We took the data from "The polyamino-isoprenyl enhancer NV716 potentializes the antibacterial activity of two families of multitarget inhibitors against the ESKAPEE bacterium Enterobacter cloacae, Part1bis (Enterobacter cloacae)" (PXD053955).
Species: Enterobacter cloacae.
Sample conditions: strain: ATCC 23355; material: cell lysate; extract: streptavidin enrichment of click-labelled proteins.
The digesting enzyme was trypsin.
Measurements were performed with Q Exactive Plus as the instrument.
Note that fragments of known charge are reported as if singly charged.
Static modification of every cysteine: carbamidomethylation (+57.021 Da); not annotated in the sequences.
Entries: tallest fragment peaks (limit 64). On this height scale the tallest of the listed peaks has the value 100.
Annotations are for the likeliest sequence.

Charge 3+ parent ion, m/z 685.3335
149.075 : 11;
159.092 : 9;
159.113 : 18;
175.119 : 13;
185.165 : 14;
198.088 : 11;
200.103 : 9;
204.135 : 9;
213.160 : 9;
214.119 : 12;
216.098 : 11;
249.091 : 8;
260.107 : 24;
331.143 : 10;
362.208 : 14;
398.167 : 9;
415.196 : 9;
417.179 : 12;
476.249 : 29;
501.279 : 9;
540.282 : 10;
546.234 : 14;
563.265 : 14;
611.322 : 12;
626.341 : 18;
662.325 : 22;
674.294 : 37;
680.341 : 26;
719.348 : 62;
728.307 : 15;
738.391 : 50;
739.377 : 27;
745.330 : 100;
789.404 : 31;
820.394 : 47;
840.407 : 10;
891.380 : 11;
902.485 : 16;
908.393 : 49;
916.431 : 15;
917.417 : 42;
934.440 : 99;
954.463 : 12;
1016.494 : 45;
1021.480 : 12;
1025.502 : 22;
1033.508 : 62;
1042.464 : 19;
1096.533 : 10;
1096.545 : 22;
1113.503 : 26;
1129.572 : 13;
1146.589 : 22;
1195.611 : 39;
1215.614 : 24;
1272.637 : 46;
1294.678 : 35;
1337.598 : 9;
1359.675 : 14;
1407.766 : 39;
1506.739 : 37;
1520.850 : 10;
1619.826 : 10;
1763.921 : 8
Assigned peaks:
y2 +GK 204.135
y4 +GT 362.208
y5 +N 476.249
y6 +W 662.325
y7 +G 719.348
y8 +T 820.394
y9 +N 934.440
y10 +V 1033.508
y11 +L 1146.589
b2 +MQ 260.107
b3 +A 331.143
b6 +SGA 546.234
b7 +Q 674.294
b8 +A 745.330
b9 +Y 908.393
b10 +L 1021.480
y9-H2O 916.431
y9-NH3 917.417
y11-NH3 1129.572
b8-NH3 728.307
internal LV-CO 185.165
internal NT-H2O 198.088
internal QA 200.103
internal LV 213.160
internal VN 214.119
internal NT 216.098
imm W 159.092
Ranked matches:
* MQASGAQAYLVNTGWNGTGK - near certain
Mods: none; Elemental formula: C88H136N26O29S; Mass error: +4.8 ppm; Backbone bonds with an ion: 14 of 19; Residues whose order the peaks leave open: M1-Q2, S4-A6, G17-T18, G19-K20